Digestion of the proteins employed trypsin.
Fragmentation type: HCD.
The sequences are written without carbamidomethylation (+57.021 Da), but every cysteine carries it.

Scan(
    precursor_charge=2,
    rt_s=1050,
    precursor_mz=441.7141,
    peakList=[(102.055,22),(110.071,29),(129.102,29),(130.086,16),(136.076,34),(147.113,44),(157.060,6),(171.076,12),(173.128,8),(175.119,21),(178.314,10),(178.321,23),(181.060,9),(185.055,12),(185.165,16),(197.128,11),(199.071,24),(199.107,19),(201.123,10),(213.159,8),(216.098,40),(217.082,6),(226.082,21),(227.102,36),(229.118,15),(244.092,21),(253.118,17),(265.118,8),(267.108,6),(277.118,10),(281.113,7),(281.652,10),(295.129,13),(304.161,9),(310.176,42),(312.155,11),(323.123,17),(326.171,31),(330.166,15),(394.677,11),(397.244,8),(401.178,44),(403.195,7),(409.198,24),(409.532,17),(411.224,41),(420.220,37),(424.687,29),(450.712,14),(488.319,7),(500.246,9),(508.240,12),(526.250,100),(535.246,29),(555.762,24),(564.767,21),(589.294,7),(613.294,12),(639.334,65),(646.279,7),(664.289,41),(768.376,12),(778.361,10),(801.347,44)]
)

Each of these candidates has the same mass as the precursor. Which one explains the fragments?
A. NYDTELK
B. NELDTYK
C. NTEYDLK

Best fit: B
Matched b and y ions stand at 2 for A, 7 for B and 3 for C.

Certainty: 99%
Peak annotations: 526.250 = y4; 639.334 = y5; 147.113 = y1; 310.176 = y2; 411.224 = y3; 216.098 = a2; 136.076 = imm. Y; 129.102 = y1-H2O; 102.055 = imm. E; 244.092 = b2; 226.082 = b2-H2O; 130.086 = y1-NH3; 330.166 = int. LDT; 768.376 = y6; 508.240 = y4-H2O; 312.155 = int. LDT-H2O